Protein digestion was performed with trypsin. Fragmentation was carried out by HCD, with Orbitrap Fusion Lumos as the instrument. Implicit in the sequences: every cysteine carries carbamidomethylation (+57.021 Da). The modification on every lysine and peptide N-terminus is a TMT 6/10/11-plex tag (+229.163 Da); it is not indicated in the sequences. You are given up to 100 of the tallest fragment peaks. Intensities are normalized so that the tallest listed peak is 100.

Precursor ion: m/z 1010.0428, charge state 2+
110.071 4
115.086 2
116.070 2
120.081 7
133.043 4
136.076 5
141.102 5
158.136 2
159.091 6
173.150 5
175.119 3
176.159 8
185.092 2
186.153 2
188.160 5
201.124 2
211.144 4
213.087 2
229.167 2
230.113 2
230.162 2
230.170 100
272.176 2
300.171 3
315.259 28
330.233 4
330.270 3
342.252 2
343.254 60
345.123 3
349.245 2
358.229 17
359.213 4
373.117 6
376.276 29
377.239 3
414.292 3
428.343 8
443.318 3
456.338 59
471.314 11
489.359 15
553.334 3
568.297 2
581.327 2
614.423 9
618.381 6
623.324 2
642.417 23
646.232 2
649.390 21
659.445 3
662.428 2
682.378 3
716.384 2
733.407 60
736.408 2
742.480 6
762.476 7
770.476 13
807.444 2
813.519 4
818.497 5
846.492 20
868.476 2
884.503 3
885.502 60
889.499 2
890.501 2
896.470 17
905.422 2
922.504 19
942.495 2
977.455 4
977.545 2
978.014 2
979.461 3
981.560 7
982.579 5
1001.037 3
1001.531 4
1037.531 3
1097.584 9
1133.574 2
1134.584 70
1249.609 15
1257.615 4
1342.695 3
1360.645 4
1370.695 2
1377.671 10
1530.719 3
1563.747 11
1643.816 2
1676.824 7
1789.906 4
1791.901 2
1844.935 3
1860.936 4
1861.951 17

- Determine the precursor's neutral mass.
  2018.071 Da. Working: subtract the proton mass 1.00728 from the m/z, then multiply by 2.

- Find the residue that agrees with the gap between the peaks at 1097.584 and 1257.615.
  The separation is 160.031, consistent with cysteine (C) with carbamidomethylation at residue mass 160.031.

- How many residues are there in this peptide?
  Number of residues: 12.

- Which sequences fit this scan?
  LLWQDPDCLCLK, 0.99

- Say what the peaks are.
  230.170 (whole tag), 1134.584 (y_7), 343.254 (b_1), 885.502 (b_5), 456.338 (b_2), 376.276 (y_1), 315.259 (a_1), 642.417 (b_3), 649.390 (y_3), 922.504 (y_5), 1249.609 (y_8), 489.359 (y_2), 770.476 (b_4), 1563.747 (y_10), 1377.671 (y_9), 1097.584 (b_7), 614.423 (a_3), 428.343 (a_2), 762.476 (y_4), 1676.824 (y_11), 742.480 (a_4), 373.117 (internal PDC), 159.091 (W immonium), 1360.645 (y_9-NH3), 1257.615 (b_8), 1001.531 (precursor-NH3++), 133.043 (C(cam) immonium), 1530.719 (b_10), 1037.531 (y_6), 300.171 (internal LW), 1001.037 (precursor-H2O++), 1342.695 (a_9), 213.087 (internal DP), 646.232 (internal PDCLC), 1370.695 (b_9), 272.176 (internal LW-CO), 1643.816 (b_11), 185.092 (internal DP-CO), 868.476 (b_5-NH3)